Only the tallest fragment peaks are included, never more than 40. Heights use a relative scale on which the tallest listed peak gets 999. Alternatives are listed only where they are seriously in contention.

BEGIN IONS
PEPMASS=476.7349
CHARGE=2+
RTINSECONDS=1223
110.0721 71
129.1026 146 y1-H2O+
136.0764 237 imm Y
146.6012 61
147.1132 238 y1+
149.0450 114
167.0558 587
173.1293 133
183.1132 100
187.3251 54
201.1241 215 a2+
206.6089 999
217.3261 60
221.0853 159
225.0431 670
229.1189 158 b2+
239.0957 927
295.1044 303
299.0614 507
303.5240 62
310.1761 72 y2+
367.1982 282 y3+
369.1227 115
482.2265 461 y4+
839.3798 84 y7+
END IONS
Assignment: LDEIDGYK
Chance of being right: 0.99
Next best: none
Error: +0.3 ppm
Explained intensity: 28%
Bonds covered: 6 of 7
Species: Pyrococcus furiosus
Residues the ladder does not order: E3-I4

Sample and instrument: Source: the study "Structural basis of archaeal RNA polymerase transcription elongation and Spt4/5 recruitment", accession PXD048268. This one is from Pyrococcus furiosus. His-tag pulldown on MagneHis beads from lysed cells, acetone precipitation, SDS-PAGE with 23 gel slices, in-gel trypsin digestion, C18 nanoLC, Q Exactive HF DDA Top30; Mascot-merged results per lane. Recorded for this sample: strain: HisOnly; material: His-tag affinity eluate from cell lysate; genotype: plasmid expressing 6xHis-tag only; treatment: pulldown bait: His-tag only (control); time: 12 hours growth; medium: half-strength SME with yeast extract, peptone, pyruvate; setting: 95 °C, anaerobic. The enzyme used for digestion was trypsin. Instrument: Q Exactive HF.